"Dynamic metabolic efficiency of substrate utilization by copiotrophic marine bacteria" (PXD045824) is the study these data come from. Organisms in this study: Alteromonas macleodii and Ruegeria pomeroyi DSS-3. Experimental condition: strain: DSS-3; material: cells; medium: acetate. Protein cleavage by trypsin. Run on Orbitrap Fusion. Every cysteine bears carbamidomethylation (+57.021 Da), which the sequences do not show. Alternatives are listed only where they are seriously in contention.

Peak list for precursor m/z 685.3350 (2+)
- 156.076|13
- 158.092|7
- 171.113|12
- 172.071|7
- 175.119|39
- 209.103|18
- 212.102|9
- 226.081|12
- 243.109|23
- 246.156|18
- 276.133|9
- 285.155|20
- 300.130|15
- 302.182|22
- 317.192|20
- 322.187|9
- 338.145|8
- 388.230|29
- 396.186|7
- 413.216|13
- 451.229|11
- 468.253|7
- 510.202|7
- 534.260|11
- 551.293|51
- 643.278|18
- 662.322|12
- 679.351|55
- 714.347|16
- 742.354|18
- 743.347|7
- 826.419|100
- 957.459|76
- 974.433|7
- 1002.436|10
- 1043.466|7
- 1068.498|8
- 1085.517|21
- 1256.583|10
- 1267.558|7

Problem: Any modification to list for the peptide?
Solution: No reportable modification.

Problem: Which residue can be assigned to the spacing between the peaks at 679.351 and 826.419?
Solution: The spacing comes out at 147.068. That corresponds to phenylalanine (F), residue mass 147.068.

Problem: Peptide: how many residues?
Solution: 12 amino acid residues.

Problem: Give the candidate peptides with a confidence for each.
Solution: {"LGNQMFQYAAAR": 0.99}

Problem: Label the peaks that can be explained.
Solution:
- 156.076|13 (unassigned)
- 158.092|7 (y1-17)
- 171.113|12 (b2)
- 172.071|7 (int. GN)
- 175.119|39 (y1)
- 209.103|18 (unassigned)
- 212.102|9 (unassigned)
- 226.081|12 (unassigned)
- 243.109|23 (int. NQ)
- 246.156|18 (y2)
- 276.133|9 (int. FQ)
- 285.155|20 (b3)
- 300.130|15 (int. GNQ)
- 302.182|22 (unassigned)
- 317.192|20 (y3)
- 322.187|9 (unassigned)
- 338.145|8 (unassigned)
- 388.230|29 (y4)
- 396.186|7 (b4-17)
- 413.216|13 (b4)
- 451.229|11 (unassigned)
- 468.253|7 (unassigned)
- 510.202|7 (unassigned)
- 534.260|11 (unassigned)
- 551.293|51 (y5)
- 643.278|18 (unassigned)
- 662.322|12 (y6-17)
- 679.351|55 (y6)
- 714.347|16 (unassigned)
- 742.354|18 (unassigned)
- 743.347|7 (unassigned)
- 826.419|100 (y7)
- 957.459|76 (y8)
- 974.433|7 (unassigned)
- 1002.436|10 (unassigned)
- 1043.466|7 (unassigned)
- 1068.498|8 (y9-17)
- 1085.517|21 (y9)
- 1256.583|10 (y11)
- 1267.558|7 (unassigned)